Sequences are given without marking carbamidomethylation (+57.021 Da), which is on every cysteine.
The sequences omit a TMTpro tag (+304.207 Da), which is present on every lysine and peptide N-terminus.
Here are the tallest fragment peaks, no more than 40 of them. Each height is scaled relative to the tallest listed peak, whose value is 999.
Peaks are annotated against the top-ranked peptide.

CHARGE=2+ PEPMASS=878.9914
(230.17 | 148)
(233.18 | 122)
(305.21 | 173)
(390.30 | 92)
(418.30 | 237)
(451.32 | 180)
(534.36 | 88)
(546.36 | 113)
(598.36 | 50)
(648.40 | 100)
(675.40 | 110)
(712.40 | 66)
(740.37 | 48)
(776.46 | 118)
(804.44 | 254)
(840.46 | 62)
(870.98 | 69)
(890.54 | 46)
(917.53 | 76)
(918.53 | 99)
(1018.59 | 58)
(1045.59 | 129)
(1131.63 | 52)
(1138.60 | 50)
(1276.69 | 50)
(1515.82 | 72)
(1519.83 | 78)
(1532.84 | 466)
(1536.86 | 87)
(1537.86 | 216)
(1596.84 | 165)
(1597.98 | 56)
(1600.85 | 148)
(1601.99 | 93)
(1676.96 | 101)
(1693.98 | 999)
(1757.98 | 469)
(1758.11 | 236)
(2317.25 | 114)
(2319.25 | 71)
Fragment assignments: 451.32 -> y1 | 598.36 -> y2 | 712.40 -> y3 | 840.46 -> y4 | 418.30 -> b1 | 546.36 -> b2 | 675.40 -> b3 | 804.44 -> b4 | 917.53 -> b5 | 1045.59 -> b6 | 534.36 -> y2-CH4SO | 648.40 -> y3-CH4SO | 776.46 -> y4-CH4SO | 1018.59 -> y6-CH4SO | 390.30 -> a1 | 305.21 -> tag ion
Best match: LQEEIQNM(+15.99)K 0.99
Chemical formula: C63[13C]14H131N15[15N]4O24S | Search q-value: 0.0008 | Measured neutral mass: 1755.968 Da

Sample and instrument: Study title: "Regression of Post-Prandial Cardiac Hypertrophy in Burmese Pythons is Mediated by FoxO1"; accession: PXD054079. Species: Python bivittatus. Sample conditions: material: heart ventricle tissue; mixed: pooled feeding timepoints (TMT multiplex). Proteolytic enzyme: trypsin. The instrument was Q Exactive HF-X. Multiply charged fragments may be listed at their singly charged m/z, since the data were charge-deconvoluted.